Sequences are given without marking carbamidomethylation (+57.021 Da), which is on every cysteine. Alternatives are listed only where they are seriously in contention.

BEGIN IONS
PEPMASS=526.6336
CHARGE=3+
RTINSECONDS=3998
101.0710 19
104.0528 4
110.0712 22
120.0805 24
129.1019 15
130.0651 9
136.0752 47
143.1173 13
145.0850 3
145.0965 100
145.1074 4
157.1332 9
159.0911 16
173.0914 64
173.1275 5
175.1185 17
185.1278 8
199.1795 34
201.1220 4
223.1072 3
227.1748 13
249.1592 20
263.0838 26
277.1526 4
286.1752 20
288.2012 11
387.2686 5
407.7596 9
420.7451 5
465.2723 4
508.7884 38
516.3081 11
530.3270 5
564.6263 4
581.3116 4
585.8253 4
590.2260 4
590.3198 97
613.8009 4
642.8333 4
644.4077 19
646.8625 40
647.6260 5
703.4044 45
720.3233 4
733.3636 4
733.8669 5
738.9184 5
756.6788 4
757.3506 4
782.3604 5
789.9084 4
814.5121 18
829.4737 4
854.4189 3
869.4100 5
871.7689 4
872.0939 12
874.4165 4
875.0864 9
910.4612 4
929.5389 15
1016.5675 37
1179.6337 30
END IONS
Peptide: TALIYSDGLKEVLR
Assignment confidence: almost certain, 99%
Modifications: none | Formula: C71H120N18O22 | Calculated monoisotopic mass: 1576.8825 Da | Mass error: -2.2 ppm | Backbone bonds with an ion: 12 of 13 | From protein: Kinetochore-associated protein 1 (KNTC1, P50748) | Protein's organism: Homo sapiens
Labelled peaks: 136.0752 = imm(Y), 145.0965 = a2, 157.1332 = int. AL-CO, 173.0914 = b2, 175.1185 = y1, 185.1278 = int. AL, 199.1795 = int. LI-CO, 227.1748 = int. LI, 249.1592 = int. IY-CO, 277.1526 = int. IY, 286.1752 = b3, 288.2012 = y2, 387.2686 = y3, 407.7596 = y7++, 465.2723 = y8++, 508.7884 = y9++, 516.3081 = y4, 581.3116 = y10-H2O++, 590.3198 = y10++, 644.4077 = y5, 646.8625 = y11++, 703.4044 = y12++, 738.9184 = y13++, 814.5121 = y7, 929.5389 = y8, 1016.5675 = y9, 1179.6337 = y10

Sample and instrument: The sample analysed here came from Homo sapiens. Sample details: extract: whole proteome; method: triplex SILAC (light/medium/heavy), basic reversed-phase fractionation, Q Exactive; silac mix: light lenalidomide 1 uM, medium lenalidomide 10 uM, heavy DMSO; fraction: 14. Enzyme used for proteolysis: trypsin. Fragmentation by HCD.